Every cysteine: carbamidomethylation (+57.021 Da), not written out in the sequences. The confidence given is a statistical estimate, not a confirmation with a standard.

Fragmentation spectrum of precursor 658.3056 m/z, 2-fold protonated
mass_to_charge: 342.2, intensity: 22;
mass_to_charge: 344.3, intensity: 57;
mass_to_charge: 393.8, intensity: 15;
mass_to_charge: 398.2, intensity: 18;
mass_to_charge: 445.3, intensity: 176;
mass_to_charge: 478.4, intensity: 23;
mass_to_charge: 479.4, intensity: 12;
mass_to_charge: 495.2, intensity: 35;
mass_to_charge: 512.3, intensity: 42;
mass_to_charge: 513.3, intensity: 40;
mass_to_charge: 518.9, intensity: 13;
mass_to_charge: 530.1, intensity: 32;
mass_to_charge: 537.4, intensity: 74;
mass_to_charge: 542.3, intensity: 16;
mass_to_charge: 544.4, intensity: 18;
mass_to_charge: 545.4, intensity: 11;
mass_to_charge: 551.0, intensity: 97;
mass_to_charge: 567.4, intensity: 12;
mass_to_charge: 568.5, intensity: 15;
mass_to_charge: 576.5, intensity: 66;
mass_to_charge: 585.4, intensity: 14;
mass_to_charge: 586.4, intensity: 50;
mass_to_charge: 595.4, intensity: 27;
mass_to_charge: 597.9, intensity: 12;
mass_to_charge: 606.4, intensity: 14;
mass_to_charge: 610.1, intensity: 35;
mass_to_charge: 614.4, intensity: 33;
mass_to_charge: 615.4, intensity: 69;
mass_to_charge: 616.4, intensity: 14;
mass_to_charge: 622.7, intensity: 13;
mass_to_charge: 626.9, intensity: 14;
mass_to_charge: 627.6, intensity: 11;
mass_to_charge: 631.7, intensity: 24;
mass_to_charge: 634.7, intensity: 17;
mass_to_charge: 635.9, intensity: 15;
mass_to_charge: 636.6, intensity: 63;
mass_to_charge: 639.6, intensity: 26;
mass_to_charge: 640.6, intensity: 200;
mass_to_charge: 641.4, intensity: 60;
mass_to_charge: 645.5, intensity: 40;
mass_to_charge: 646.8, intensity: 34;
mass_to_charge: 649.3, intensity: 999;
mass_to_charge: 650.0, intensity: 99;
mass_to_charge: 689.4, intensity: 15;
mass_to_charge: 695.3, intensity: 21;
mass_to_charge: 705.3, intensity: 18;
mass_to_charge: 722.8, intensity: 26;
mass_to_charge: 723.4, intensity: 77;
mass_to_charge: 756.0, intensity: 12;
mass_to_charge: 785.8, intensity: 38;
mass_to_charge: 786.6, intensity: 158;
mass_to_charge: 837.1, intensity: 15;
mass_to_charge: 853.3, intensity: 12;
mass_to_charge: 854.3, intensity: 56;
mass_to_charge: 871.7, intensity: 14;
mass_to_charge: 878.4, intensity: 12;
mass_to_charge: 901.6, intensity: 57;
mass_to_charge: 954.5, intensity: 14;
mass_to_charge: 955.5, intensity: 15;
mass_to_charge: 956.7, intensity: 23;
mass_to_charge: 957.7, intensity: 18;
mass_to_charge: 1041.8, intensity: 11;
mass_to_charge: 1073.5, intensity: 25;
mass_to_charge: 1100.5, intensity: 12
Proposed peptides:
1. QNGDDPLMTYR[Label:13C(6)] - 99%
Chemical formula: C48[13C]6H84N16O20S
Monoisotopic mass: 1314.5970 Da
Precursor error: -0.3 ppm
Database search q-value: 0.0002
Neutral mass: 1314.597 Da
Order taken from the database: Q1-N2, G3-D4, P6-L7, Y10-R11
Peak annotations: 344.3 is y2+, 445.3 is y3+, 512.3 is b5-H2O+, 537.4 is y9++, 576.5 is y4+, 649.3 is prec-H2O++, 723.4 is b7-NH3+, 786.6 is y6+, 901.6 is y7+, 1073.5 is y9+

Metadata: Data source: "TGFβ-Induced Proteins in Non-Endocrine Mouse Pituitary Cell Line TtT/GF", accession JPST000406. Derived from Mus musculus. Recorded for this sample: strain: TtT/GF; material: cultured cells; silac mix: vehicle (light) and SB431542 TGFβ receptor I inhibitor (heavy); fraction: fraction 8. Enzyme: trypsin. Source instrument: LTQ Orbitrap. Low-resolution MS/MS; allow 0.5 m/z on fragment masses.